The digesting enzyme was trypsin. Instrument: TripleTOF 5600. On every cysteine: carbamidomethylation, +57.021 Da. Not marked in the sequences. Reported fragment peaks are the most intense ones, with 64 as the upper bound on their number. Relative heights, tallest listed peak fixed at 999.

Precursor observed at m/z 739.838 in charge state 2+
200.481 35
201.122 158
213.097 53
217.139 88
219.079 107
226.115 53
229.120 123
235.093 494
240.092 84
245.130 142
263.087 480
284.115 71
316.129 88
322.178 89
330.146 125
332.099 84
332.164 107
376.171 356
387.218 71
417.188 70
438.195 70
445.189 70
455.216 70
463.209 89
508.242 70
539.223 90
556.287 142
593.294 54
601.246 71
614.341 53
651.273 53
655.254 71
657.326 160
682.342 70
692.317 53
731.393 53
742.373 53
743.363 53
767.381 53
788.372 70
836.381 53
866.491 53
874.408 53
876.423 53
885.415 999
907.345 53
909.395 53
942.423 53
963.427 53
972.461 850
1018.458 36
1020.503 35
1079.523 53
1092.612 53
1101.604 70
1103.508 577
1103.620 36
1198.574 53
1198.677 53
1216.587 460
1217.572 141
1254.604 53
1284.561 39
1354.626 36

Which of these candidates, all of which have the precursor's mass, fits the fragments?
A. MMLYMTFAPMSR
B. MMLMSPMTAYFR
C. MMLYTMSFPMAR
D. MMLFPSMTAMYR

Select B (MMLMSPMTAYFR). Per candidate, the matched b and y ions number 4 for A, 9 for B, 4 for C and 4 for D.

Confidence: confident, 99%
Annotated peaks:
int. MS: 219.079
a2: 235.093
int. ML: 245.130
b2: 263.087
int. MSP: 316.129
int. PMT: 330.146
int. LMS: 332.164
b3: 376.171
y4: 556.287
y5: 657.326
y6: 788.372
y7: 885.415
y8: 972.461
y9: 1103.508
y10-H2O: 1198.574
y10: 1216.587